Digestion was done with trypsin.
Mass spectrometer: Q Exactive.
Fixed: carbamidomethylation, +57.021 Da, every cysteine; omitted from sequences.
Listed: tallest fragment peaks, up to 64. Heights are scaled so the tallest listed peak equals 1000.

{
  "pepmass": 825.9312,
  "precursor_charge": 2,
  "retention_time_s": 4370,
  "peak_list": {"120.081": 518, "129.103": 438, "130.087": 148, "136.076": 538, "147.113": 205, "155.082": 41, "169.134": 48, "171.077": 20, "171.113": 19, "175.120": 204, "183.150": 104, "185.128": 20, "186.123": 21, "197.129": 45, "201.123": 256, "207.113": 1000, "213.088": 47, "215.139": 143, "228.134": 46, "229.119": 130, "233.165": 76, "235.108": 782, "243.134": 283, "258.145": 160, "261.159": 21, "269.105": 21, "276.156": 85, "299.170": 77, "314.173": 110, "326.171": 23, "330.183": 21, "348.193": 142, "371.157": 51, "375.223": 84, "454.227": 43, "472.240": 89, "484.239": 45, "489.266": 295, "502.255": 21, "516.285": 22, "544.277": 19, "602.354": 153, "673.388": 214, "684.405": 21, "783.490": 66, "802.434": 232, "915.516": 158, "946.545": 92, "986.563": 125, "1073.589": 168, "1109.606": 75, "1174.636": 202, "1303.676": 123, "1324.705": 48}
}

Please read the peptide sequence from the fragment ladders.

For precursor m/z 825.9312 and charge 2+: neutral mass 1649.848 Da.

y series read C-terminus first; origin at water plus a proton (19.018):
y1 147.113: +128.095 = K
y2 276.156: +129.043 = E
y3 375.223: +99.067 = V
y4 489.266: +114.043 = N
y5 602.354: +113.088 = L/I
y6 673.388: +71.034 = A
y7 802.434: +129.046 = E
y8 915.516: +113.082 = L/I
y9 986.563: +71.047 = A
y10 1073.589: +87.026 = S
y11 1174.636: +101.047 = T
y12 1303.676: +129.040 = E
From the last y ion to the intact peptide (MH+): 347.18 = a gap of unknown composition

b series, reading in from the N-terminus, initial value a proton (1.007):
b2 235.108: +234.101 = a gap that fits A + Y, or F + S, or H + P (order open)
b3 348.193: +113.085 = L/I

Reading, N- to C-terminus: (234.101 Da)LETSALEALNVEK (unresolved stretches are given as masses). L = Leu or Ile.

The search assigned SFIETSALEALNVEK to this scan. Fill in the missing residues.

SF weighs 234.100, for the gap of 234.101.
Its calculated mass is 1649.851 Da, and the precursor gives 1649.848.

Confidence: 99%
Interpreted peaks:
m/z 147.113: y1
m/z 276.156: y2
m/z 375.223: y3
m/z 489.266: y4
m/z 602.354: y5
m/z 673.388: y6
m/z 802.434: y7
m/z 915.516: y8
m/z 986.563: y9
m/z 1073.589: y10
m/z 1174.636: y11
m/z 1303.676: y12
m/z 235.108: b2
m/z 348.193: b3
m/z 129.103: y1-H2O
m/z 130.087: y1-NH3
m/z 258.145: y2-H2O
m/z 472.240: y4-NH3
m/z 330.183: b3-H2O
m/z 207.113: a2
m/z 185.128: int. AL
m/z 201.123: int. VE-CO
m/z 215.139: int. IE-CO
m/z 228.134: int. LN
m/z 229.119: int. VE
m/z 233.165: int. FI-CO
m/z 243.134: int. IE
m/z 261.159: int. FI
m/z 299.170: int. ALN
m/z 314.173: int. ALE
m/z 120.081: imm. F